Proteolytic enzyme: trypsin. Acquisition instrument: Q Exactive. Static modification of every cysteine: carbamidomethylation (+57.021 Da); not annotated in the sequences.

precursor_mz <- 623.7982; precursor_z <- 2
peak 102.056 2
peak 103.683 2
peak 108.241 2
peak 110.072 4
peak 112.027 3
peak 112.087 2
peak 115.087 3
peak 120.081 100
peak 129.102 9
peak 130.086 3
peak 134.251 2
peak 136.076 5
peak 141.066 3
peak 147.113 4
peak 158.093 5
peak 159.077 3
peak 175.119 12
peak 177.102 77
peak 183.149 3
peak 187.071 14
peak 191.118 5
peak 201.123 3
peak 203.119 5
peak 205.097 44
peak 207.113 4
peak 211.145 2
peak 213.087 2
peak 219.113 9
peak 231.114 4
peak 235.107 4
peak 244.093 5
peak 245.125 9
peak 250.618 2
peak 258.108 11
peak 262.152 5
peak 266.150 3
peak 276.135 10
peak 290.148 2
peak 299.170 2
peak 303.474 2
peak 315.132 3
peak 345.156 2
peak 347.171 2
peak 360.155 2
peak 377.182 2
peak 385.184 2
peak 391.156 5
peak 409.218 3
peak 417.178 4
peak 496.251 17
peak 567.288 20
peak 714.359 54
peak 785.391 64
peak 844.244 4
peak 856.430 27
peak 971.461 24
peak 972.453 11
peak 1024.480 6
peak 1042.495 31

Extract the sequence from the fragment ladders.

The precursor has m/z 623.7982 and charge 2+, which gives a neutral mass of 1245.582 Da.

From a start of water plus a proton (19.018), the y ions read from the C-terminal end:
y1 175.119: +156.101 = R
y2 262.152: +87.033 = S
y3 409.218: +147.066 = F
y4 496.251: +87.033 = S
y5 567.288: +71.037 = A
y6 714.359: +147.071 = F
y7 785.391: +71.032 = A
y8 856.430: +71.039 = A
y9 971.461: +115.031 = D
y10 1042.495: +71.034 = A
Interval from the last y ion to the full peptide (MH+): 204.09 = perhaps F + G (order unknown)

Take a proton (1.007) as the start and read the b series from the N-terminus:
b2 205.097: +204.090 = perhaps F + G (order unknown)
b3 276.135: +71.038 = A
b4 391.156: +115.021 = D

Partial sequence: [204.090 Da]ADAAFASFSR.

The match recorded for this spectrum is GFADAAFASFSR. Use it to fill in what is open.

204.090 = GF (calculated 204.090)
Peptide mass: 1245.578 Da (calculated).

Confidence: confident
Labelled peaks: 120.081 imm(F); 177.102 a2; 785.391 y7; 714.359 y6; 205.097 b2; 1042.495 y10; 856.430 y8; 971.461 y9; 567.288 y5; 496.251 y4; 187.071 internal AD; 175.119 y1; 258.108 internal ADA; 276.135 b3; 245.125 y2-NH3; 219.113 internal FA; 1024.480 y10-H2O; 262.152 y2; 158.093 y1-NH3; 191.118 internal FA-CO; 391.156 b4; 207.113 internal SF-CO; 235.107 internal SF; 159.077 internal AS; 141.066 internal AS-H2O; 409.218 y3; 290.148 internal AAF; 377.182 internal AFAS; 112.087 imm(R-NH3)